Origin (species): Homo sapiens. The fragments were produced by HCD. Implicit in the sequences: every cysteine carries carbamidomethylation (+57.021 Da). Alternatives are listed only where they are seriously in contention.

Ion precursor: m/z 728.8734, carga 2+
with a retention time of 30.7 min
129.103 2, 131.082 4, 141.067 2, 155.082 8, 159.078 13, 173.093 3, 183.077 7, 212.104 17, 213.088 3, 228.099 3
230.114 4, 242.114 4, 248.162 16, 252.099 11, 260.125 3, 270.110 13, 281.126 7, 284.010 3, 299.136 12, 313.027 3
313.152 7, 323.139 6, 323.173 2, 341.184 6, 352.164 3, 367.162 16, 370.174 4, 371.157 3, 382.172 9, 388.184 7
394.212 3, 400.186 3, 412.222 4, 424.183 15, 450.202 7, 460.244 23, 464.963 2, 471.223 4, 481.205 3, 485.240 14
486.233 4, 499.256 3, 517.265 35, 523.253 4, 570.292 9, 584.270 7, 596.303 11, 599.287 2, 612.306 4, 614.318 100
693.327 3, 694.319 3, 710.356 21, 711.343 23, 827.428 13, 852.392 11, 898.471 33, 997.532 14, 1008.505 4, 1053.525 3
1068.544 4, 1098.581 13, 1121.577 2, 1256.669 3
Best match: [Acetyl]-SASATVAVNPGPDTK 99%
Chemical formula: C61H101N17O24; Monoisotopic mass: 1455.7205 Da; Error: +8.0 ppm; Bond coverage: 9 of 14; Source protein: Beta-crystallin B1 (CRYBB1, P53674); Protein positions: 8-22
Ions assigned:
129.10 y1-H2O
131.08 AS-CO internal
141.07 AS-H2O internal
155.08 PG internal
159.08 AS internal
173.09 a2
183.08 b2-H2O
212.10 NP internal
213.09 PD internal
230.11 ASA internal
248.16 y2
260.13 a3
270.11 b3-H2O
367.16 PGPD internal
371.16 GPDT internal
460.24 y4
499.26 y5-H2O
517.27 y5
596.30 y6-H2O
612.31 b7-H2O
614.32 y6
710.36 y7-H2O
711.34 y7-NH3
827.43 y8
898.47 y9
997.53 y10
1098.58 y11
1256.67 y13